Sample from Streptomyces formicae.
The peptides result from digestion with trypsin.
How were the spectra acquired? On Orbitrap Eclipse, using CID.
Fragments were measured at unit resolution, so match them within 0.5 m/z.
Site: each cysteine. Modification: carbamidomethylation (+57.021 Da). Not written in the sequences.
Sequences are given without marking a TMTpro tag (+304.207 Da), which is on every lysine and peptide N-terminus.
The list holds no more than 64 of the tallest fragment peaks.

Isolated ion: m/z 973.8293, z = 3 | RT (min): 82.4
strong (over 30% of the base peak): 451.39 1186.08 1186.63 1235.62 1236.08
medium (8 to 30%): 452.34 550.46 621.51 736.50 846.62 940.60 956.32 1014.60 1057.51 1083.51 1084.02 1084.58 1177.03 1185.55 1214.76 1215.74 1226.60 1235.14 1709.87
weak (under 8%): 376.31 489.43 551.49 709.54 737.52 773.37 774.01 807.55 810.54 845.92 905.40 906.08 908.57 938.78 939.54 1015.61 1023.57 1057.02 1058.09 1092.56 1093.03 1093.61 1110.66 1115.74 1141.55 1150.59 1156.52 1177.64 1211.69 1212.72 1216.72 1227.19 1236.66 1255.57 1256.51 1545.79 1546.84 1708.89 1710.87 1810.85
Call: ALGYTGFTVDDTYTSDTADAVK (99%)
Mods: only the fixed ones
Elemental formula: C117[13C]14H201N25[15N]4O45
Monoisotopic mass: 2918.4682 Da
Intensity explained: 42%
Backbone bonds with an ion: 17 of 21
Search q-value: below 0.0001
Source protein: Peptidoglycan binding domain 1 (KY5_7458, A0A291QLT2)
Residues: 265-286
Protein's organism: Streptomyces formicae
Order not shown by the fragments: G3-Y4, G6-F7, D10-T12
What each peak is: b1 376.31; y1 451.39; y1 iso1 452.34; b2 489.43; y2 550.46; y2 iso1 551.49; y3 621.51; b4 709.54; y4 736.50; y4 iso1 737.52; b12^2 773.37; y5 807.55; b5 810.54; y6 908.57; b7 1014.60; b7 iso1 1015.61; y7 1023.57; b17^2 1057.02; b18-H2O^2 1083.51; y8-NH3 1093.61; y8 1110.66; b8 1115.74; b20-H2O^2 or b20-NH3^2 1177.03; b20^2 1185.55; y9 1211.69; y9 iso1 1212.72; b9 1214.76; b9 iso1 1215.74; b21^2 1235.14; b12 1545.79; b12 iso1 1546.84; b13 1708.89